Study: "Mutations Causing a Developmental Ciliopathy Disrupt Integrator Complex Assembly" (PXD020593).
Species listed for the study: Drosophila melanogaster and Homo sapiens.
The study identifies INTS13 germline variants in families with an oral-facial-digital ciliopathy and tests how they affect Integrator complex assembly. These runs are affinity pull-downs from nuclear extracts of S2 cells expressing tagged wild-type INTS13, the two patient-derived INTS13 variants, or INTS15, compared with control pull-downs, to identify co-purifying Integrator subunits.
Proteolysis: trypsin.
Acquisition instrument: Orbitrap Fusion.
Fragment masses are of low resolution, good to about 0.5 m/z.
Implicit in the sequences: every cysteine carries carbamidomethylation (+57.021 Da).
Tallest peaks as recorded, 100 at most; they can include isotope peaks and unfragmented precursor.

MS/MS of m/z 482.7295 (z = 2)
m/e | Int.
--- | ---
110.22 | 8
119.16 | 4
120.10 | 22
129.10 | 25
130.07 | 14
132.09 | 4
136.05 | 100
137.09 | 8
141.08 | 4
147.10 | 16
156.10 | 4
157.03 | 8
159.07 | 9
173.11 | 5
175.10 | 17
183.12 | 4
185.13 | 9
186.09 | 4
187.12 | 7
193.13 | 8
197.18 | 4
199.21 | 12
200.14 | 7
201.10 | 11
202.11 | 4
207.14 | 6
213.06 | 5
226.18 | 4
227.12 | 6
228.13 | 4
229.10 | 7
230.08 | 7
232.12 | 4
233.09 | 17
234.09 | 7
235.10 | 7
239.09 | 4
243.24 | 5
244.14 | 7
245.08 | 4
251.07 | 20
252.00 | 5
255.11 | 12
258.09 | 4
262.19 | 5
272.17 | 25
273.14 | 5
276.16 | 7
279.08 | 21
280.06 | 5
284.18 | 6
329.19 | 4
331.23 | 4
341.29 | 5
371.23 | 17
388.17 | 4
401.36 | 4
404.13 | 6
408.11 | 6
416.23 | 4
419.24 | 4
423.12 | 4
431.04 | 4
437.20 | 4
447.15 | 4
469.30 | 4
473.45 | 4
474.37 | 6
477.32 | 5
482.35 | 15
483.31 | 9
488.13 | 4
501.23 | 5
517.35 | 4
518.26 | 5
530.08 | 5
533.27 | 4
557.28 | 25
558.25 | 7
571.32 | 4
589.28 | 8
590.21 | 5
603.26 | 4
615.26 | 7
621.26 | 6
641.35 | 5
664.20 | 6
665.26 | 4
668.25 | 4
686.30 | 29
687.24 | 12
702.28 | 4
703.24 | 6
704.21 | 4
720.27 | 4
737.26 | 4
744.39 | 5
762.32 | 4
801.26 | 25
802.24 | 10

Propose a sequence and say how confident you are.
{"YDEWVPR": "99%"}

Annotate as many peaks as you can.
Imm-W 159.07; y1+ 175.10; a2+ 251.07; y2-NH3+ 255.11; y2+ 272.17; b2+ 279.08; y3+ 371.23; b3+ 408.11; y4+ 557.28; y4+ isotope 558.25; y5+ 686.30; y5+ isotope 687.24; y6+ 801.26; y6+ isotope 802.24

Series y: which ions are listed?
y1, y2, y3, y4, y5 and y6.

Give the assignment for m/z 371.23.
Peak m/z 371.23 -> y3+: the last 3 residues (VPR), charge 1+.

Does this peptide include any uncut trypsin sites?
Count: 0.

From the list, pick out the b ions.
b2 and b3.